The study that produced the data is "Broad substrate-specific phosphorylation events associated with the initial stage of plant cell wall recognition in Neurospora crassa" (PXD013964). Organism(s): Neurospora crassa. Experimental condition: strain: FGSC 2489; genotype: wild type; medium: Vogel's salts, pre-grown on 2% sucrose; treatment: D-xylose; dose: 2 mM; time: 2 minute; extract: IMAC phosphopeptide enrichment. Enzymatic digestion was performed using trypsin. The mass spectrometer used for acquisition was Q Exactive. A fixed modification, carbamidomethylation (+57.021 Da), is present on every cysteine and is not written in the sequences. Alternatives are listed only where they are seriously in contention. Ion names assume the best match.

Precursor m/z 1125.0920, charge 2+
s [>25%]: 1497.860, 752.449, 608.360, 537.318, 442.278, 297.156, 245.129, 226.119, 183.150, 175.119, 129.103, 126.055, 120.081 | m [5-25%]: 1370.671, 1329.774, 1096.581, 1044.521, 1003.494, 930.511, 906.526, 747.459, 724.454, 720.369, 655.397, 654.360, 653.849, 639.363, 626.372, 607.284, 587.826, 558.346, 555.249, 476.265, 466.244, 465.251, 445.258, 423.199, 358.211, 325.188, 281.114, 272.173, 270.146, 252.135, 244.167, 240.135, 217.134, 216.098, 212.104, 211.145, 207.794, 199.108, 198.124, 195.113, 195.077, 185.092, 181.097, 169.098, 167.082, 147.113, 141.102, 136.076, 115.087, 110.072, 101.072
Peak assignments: 175.119: y1 | 442.278: y4 | 245.129: b2 | 358.211: b3 | 654.360: b6 | 906.526: y9-98 | 1329.774: y13-98 | 1497.860: y15-98 | 217.134: a2 | 240.135: internal APA | 297.156: internal PQA | 325.188: internal PLN | 101.072: imm Q | 120.081: imm F
Hits: {"FPLPQAPAPLNVGLQPS[Phospho]PAVR": "probable, 90%"}
PTMs: phosphorylation on S17; Elemental formula: C101H162N27O29P; Bond coverage: 5 of 20; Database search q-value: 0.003; Source protein: Rho guanyl nucleotide exchange factor (cdc24, Q7S4Y3); Position in protein: 646-666; Species: Neurospora crassa